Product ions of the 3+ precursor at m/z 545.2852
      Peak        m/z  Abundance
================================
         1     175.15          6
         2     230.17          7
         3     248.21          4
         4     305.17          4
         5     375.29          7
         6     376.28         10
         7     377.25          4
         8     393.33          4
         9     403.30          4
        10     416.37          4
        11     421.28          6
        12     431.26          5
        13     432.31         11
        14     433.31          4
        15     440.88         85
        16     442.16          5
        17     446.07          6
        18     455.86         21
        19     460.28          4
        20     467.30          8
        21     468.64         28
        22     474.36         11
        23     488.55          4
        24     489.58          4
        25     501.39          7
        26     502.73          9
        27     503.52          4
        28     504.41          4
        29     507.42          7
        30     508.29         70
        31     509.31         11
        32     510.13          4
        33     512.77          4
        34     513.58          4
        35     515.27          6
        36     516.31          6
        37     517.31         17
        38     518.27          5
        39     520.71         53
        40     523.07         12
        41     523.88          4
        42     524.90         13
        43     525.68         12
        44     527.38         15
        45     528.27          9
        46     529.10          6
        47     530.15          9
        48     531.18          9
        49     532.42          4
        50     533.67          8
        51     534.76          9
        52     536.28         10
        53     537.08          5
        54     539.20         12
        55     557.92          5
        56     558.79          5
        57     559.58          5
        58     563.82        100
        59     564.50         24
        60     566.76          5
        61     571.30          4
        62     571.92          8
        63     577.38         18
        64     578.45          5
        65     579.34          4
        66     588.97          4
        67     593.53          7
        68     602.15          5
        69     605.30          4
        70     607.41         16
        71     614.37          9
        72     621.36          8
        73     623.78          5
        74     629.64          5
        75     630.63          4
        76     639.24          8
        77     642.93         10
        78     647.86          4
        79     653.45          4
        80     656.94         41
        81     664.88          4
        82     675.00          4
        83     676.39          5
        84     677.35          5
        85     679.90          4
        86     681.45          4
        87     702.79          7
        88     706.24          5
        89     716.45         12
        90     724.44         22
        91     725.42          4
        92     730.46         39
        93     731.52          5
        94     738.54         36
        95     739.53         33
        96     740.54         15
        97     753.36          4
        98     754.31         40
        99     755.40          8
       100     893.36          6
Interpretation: [TMT6plex]-YDMDRFGVVFR
P(correct): 0.99
Modifications: a TMT 6/10/11-plex tag on the N-terminus; Matched intensity: 44%; Bonds covered: 9 of 10; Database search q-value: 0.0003; From protein: NADH dehydrogenase [ubiquinone] iron-sulfur protein 7, mitochondrial (Ndufs7, Q9DC70); Location: 112-122
Fragment matches: y_1+ 175.15, y_9+++ 376.28, b_1+ 393.33, y_3-H2O+ 403.30, y_3+ 421.28, y_7++ 440.88, b_5++ 455.86, b_2+ 508.29, b_2+ isotope 509.31, y_9++ 563.82, y_5+ 577.38, y_5+ isotope 578.45, b_8++ 607.41, b_3+ 639.24, b_9++ 656.94, y_6+ 724.44, y_6+ isotope 725.42, b_10++ 730.46, b_4+ 754.31, b_4+ isotope 755.40

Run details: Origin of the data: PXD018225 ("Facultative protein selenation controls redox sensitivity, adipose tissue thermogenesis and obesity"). The specimen is from Mus musculus. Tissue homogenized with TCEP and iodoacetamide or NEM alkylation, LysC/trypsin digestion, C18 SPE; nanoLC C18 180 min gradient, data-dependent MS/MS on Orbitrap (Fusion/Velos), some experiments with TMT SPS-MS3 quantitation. Proteolytic enzyme: trypsin. Instrument and fragmentation method: LTQ Orbitrap Velos, CID. Fragment tolerance: 0.5 m/z.